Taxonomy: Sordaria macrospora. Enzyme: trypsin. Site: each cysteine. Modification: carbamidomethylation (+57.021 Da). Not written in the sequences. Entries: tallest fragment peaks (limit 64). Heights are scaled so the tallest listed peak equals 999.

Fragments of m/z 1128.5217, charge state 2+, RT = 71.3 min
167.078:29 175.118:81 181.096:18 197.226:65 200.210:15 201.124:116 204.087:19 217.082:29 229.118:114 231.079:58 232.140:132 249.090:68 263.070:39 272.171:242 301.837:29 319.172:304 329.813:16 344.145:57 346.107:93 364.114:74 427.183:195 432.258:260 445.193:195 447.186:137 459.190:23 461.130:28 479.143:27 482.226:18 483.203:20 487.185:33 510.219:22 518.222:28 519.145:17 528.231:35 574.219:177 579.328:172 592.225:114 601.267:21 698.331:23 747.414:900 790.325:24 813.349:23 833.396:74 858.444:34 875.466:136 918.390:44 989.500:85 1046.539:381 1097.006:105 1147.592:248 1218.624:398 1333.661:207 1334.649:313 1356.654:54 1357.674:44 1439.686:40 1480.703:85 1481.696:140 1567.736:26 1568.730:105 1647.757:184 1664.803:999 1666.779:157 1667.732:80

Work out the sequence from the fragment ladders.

Since the precursor at m/z 1128.5217 has charge 2+, its neutral mass is 2255.029 Da.

Starting from water plus a proton (19.018), the y series reads from the C-terminus:
y1 175.118: +156.100 = R
y2 232.140: +57.022 = G
y3 319.172: +87.032 = S
y4 432.258: +113.086 = L/I
y5 579.328: +147.070 = F
y7 747.414: +168.086 = possibly A + P (order not shown)
y8 875.466: +128.052 = Q
y9 989.500: +114.034 = N
y10 1046.539: +57.039 = G
y11 1147.592: +101.053 = T
y12 1218.624: +71.032 = A
y13 1333.661: +115.037 = D
y ion 1664.803: +331.142 = an unassigned stretch
Spacing between the final y ion and MH+: 591.23 = an unassigned stretch

Reading the b ions from the N-terminus, with a proton (1.007) as the start:
b2 229.118: +228.111 = possibly D + L/I, or E + V, or M + P (order not shown)
b3 344.145: +115.027 = D
b4 445.193: +101.048 = T
b5 592.225: +147.032 = M(+15.99)

These steps get as far as <gap 228.111>DTM[Oxidation]<gap 331.142>DATGNQ<gap 168.086>FLSGR, leaving the gaps open. Mass does not tell L from I, so L stands for either.

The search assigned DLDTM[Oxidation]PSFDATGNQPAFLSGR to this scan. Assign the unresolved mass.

DL accounts for the 228.111 gap (calc. 228.111).
PSF accounts for the 331.142 gap (calc. 331.153).
PA accounts for the 168.086 gap (calc. 168.090).
Calculated mass 2255.016 Da; observed 2255.029 Da.

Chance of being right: 99%
Ions assigned:
y(1): 175.118
a(2): 201.124
int DT: 217.082
b(2): 229.118
int TM[Oxidation]-H2O: 231.079
y(2): 232.140
int TM[Oxidation]: 249.090
y(3): 319.172
b(3): 344.145
int DTM[Oxidation]-H2O: 346.107
int DTM[Oxidation]: 364.114
b(4)-H2O: 427.183
y(4): 432.258
b(4): 445.193
int PSFD: 447.186
int PSFDA: 518.222
b(5)-CH4SO: 528.231
b(5)-H2O: 574.219
y(5): 579.328
b(5): 592.225
y(7): 747.414
y(8)-NH3: 858.444
y(8): 875.466
y(9): 989.500
y(10): 1046.539
y(11): 1147.592
y(12): 1218.624
y(13): 1333.661
y(14): 1480.703
y(14) M+1: 1481.696
y(15): 1567.736
y(16)-NH3: 1647.757
y(16): 1664.803